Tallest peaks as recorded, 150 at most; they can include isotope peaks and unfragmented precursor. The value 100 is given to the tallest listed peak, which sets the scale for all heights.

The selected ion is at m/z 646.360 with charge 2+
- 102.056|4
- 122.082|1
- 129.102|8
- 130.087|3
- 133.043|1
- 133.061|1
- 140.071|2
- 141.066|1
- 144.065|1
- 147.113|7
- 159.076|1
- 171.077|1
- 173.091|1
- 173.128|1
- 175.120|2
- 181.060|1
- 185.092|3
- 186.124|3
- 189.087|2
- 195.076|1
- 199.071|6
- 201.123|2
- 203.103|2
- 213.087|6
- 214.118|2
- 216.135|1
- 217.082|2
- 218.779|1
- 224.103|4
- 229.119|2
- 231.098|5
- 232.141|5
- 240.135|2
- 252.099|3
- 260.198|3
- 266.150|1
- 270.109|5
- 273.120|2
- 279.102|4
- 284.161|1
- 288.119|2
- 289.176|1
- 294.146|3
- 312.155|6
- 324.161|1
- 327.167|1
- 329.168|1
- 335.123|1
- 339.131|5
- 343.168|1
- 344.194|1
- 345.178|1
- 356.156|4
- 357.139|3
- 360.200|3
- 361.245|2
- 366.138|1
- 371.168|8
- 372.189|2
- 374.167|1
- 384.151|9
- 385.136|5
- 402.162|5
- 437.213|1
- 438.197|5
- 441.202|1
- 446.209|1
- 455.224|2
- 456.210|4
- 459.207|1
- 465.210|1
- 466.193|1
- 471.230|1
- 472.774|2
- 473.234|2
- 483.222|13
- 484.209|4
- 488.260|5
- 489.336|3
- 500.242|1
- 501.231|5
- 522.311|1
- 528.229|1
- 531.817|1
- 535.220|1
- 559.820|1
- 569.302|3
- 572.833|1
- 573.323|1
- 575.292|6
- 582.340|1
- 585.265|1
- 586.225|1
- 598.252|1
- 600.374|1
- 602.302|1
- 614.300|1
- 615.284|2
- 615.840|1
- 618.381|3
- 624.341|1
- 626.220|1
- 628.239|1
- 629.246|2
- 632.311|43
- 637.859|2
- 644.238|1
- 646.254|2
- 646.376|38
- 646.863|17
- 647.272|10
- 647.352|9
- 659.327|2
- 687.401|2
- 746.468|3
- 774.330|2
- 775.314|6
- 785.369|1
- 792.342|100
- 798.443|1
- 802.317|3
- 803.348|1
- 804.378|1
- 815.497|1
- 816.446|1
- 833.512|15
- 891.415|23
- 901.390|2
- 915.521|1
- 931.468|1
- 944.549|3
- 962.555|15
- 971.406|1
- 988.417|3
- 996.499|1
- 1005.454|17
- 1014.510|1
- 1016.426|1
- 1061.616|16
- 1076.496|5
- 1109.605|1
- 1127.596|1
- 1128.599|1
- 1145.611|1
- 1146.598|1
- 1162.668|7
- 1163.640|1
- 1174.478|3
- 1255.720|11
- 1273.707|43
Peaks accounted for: y1 +K (147.113) | y2 +L (260.198) | y3 +T (361.245) | y4 +K (489.336) | y5 +E (618.381) | y6 +K (746.468) | y7 +S (833.512) | y8 +E (962.555) | y9 +V (1061.616) | y10 +T (1162.668) | b2 +ET (231.098) | b4 +VE (459.207) | b8 (931.468) | b10 +TL (1145.611) | y1-H2O (129.102) | y1-NH3 (130.087) | y5-H2O (600.374) | y7-H2O (815.497) | y8-H2O (944.549) | y8-H2O++ (472.774) | y9-H2O++ (522.311) | y10-H2O++ (572.833) | y10-NH3++ (573.323) | b2-H2O (213.087) | b3-H2O (312.155) | b4-H2O (441.202) | b5-H2O (528.229) | b7-H2O (785.369) | b9-H2O (1014.510) | b10-H2O (1127.596) | a1 (102.056) | a2 (203.103) | b10-H2O iso1 (1128.599)
Proposed peptide: ETVESKEKTLK - 0.99
Formula: C55H98N14O21 | Share of listed intensity explained: 19% | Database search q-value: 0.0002 | Protein: PHD finger protein 3 (PHF3, Q92576) | Location: 1584-1594 | Species: Homo sapiens | Precursor neutral mass: 1290.705 Da | Order taken from the database: none

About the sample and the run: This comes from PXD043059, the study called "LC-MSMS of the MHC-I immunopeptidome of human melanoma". Source organism: Homo sapiens. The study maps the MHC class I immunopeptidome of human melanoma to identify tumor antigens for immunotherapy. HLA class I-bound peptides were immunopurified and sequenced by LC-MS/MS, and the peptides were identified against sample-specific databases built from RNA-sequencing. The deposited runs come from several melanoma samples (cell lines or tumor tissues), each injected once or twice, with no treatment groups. Sample conditions: extract: MHC class I immunoprecipitated peptides. The peptides were measured without protease digestion. Data acquired on orbitrap.